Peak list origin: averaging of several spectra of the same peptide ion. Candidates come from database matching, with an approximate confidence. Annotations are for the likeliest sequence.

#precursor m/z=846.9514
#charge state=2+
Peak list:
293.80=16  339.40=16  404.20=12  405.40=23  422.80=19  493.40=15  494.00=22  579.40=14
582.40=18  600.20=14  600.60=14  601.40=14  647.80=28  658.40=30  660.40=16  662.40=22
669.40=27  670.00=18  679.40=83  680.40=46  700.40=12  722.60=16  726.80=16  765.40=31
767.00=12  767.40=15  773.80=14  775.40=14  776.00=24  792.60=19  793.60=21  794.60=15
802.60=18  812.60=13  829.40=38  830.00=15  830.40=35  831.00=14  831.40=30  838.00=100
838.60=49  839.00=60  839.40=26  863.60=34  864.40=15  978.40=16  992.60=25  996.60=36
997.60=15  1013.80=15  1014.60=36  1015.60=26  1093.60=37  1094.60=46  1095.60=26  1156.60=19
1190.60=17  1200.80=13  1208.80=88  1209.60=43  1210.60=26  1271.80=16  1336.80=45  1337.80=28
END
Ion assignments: 493.40 [y4], 679.40 [y5], 792.60 [y6], 863.60 [y7], 992.60 [y8], 1093.60 [y9], 1208.80 [y10], 1336.80 [y11], 776.00 [y13++], 600.20 [b6], 1014.60 [b10], 1200.80 [b11], 1271.80 [b12], 404.20 [y3-H2O], 662.40 [y5-NH3], 775.40 [y6-NH3], 1190.60 [y10-H2O], 339.40 [b4-H2O], 582.40 [b6-H2O], 812.60 [b8-H2O], 996.60 [b10-H2O], 838.00 [parent-H2O++], 680.40 [y5 isotope], 864.40 [y7 isotope], 1015.60 [b10 isotope], 1337.80 [y11 isotope]
Candidate: AATLKDTEAIWAQFK
Chance of being right: 0.99
Could also be: none in contention
Elemental formula: C78H121N19O23
Bond coverage: 10 of 14
Residues the ladder does not order: T3-L4, Q13-K15

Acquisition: The sample derives from Danio rerio. Fragmented by CID. Fragment masses are of low resolution, good to about 0.5 m/z.